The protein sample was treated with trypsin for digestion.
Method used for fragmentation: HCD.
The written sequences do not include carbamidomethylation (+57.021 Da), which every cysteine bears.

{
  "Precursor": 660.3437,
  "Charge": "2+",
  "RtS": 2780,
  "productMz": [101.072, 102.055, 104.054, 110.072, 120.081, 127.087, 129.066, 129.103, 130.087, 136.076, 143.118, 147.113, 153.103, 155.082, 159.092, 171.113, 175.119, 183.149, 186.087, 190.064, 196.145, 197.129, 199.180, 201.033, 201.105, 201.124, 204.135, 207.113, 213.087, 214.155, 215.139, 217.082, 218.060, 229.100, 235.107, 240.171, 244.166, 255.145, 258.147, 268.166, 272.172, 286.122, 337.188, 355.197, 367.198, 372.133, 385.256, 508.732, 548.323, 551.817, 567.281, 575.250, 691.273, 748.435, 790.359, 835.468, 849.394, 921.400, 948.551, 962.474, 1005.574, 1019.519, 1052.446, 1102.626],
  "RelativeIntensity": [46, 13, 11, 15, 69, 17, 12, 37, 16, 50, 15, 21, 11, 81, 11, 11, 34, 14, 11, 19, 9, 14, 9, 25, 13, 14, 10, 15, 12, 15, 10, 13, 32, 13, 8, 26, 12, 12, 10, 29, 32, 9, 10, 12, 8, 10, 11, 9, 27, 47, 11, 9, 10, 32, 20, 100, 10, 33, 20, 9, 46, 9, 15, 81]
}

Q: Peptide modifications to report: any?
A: No, none to report.

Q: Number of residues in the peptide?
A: Peptide length = 12 residues.

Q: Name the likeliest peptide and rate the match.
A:
1. GCPGISSIYLPR - 0.99

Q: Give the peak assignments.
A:
175.119 → y1+
272.172 → y2+
385.256 → y3+
548.323 → y4+
748.435 → y6+
835.468 → y7+
948.551 → y8+
1005.574 → y9+
1102.626 → y10+
551.817 → y10++
218.060 → b2+
372.133 → b4+
255.145 → y2-NH3+
190.064 → a2+
258.147 → internal GIS
268.166 → internal PGI
355.197 → internal PGIS
136.076 → Y immonium

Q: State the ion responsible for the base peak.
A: Peak at m/z 835.468, assigned y7+: the last 7 residues (SSIYLPR), charge 1+.

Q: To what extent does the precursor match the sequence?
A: Computed m/z 660.3425, giving +1.9 ppm error.

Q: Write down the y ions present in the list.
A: y1, y2, y3, y4, y6, y7, y8, y9 and y10.